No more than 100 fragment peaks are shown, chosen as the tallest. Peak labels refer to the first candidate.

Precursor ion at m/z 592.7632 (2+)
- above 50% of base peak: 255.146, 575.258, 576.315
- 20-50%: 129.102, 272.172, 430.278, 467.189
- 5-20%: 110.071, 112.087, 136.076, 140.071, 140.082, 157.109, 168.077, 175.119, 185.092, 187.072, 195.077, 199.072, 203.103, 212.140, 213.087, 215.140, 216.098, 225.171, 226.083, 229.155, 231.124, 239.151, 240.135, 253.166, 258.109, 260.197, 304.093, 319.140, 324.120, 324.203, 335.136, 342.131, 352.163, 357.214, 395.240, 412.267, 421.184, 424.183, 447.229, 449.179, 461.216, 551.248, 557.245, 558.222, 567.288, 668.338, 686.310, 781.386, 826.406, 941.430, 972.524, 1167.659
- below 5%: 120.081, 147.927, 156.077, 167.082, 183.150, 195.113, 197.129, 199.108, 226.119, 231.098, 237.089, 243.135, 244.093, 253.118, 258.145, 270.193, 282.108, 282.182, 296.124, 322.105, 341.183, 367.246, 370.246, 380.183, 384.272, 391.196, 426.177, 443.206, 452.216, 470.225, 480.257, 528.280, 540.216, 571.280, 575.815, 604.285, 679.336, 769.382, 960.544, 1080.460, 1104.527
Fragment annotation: {"y4": 480.26, "y5": 567.29, "y6": 668.34, "y7": 769.38, "y8": 826.41, "y9": 941.43, "b2": 244.09, "b2-H2O": 226.08, "a2": 216.10, "immonium R-NH3": 112.09, "immonium F": 120.08}
Putative peptide: NEDGTTSGTRF
Conf.: very likely
Alternatives: -
PTMs: none; Formula: C47H73N15O21; Mass error: +1.1 ppm; Explained intensity: 8%; Bonds covered: 6 of 10; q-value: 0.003; Source protein: Membrane transporter protein (CELE_T16A9.5, Q22524); Location: 175-185; Species: Caenorhabditis elegans; Observed mass: 1183.512 Da; Peptide ends: one end was not made by the enzyme; Stretches of unproven order: N1-E2, G8-F11

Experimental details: This one is from Caenorhabditis elegans. Conditions of this sample: strain: syp-4::ha(ie29); gfp::cosa-1(meIs8); genotype: HA-tagged SYP-4, GFP-tagged COSA-1; material: meiotic nuclei from germline; time: young adult (48 hours after L1); medium: peptone-enriched nematode growth medium with E. coli OP50; treatment: bait: anti-HA antibody (SYP-4::HA); extract: anti-HA immunoprecipitation, in-gel digestion. The proteins underwent chymotrypsin digestion.